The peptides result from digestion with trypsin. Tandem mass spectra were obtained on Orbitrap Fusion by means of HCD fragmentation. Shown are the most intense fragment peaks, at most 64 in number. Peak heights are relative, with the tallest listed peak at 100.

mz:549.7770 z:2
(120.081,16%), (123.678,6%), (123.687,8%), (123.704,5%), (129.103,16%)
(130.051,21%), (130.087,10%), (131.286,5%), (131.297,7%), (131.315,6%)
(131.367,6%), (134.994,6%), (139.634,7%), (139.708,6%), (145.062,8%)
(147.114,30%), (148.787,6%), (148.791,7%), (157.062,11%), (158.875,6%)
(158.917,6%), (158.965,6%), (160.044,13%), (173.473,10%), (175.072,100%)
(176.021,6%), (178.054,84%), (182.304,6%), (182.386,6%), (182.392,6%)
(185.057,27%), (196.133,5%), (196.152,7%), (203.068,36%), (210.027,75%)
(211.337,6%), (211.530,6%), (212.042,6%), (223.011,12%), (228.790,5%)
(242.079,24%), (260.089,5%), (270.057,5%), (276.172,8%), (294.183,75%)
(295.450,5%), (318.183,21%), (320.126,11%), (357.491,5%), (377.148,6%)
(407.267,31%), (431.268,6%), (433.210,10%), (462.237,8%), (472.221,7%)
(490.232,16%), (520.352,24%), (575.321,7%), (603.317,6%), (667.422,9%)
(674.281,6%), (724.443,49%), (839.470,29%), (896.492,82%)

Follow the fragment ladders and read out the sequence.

The precursor m/z of 549.7770 at charge 2+ translates to a neutral mass of 1097.539 Da.

The y ladder begins at 19.018 (water plus a proton) and is read from the C-terminus:
y1 147.114: +128.096 = K
y2 294.183: +147.069 = F
y3 407.267: +113.084 = L/I
y4 520.352: +113.085 = L/I
y5 667.422: +147.070 = F
y6 724.443: +57.021 = G
y7 839.470: +115.027 = D
y8 896.492: +57.022 = G
Taking the last y ion from MH+ leaves 202.05 = perhaps D + S (order unknown)

The b series goes from the N-terminus, and its starting value is a proton (1.007):
b2 203.068: +202.061 = perhaps A + M, or D + S (order unknown)
b3 260.089: +57.021 = G

The steps fix <gap 202.061>GDGFLLFK, where a mass stands for residues that they leave open. L stands for leucine or isoleucine, which have the same mass.

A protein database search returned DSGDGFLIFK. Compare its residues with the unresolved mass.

The gap of 202.061 is DS, calculated 202.059.
Peptide mass: 1097.539 Da (calculated).

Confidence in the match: 99%
Peak annotations: 120.081 -> Imm-F, 129.103 -> y1-H2O, 130.087 -> y1-NH3, 145.062 -> int(SG), 147.114 -> y1, 175.072 -> a2, 185.057 -> b2-H2O, 203.068 -> b2, 242.079 -> b3-H2O, 260.089 -> b3, 276.172 -> y2-H2O, 294.183 -> y2, 318.183 -> int(GFL), 320.126 -> int(DGF), 377.148 -> int(GDGF), 407.267 -> y3, 431.268 -> int(GFLI), 433.210 -> int(DGFL), 520.352 -> y4, 667.422 -> y5, 674.281 -> b7-H2O, 724.443 -> y6, 839.470 -> y7, 896.492 -> y8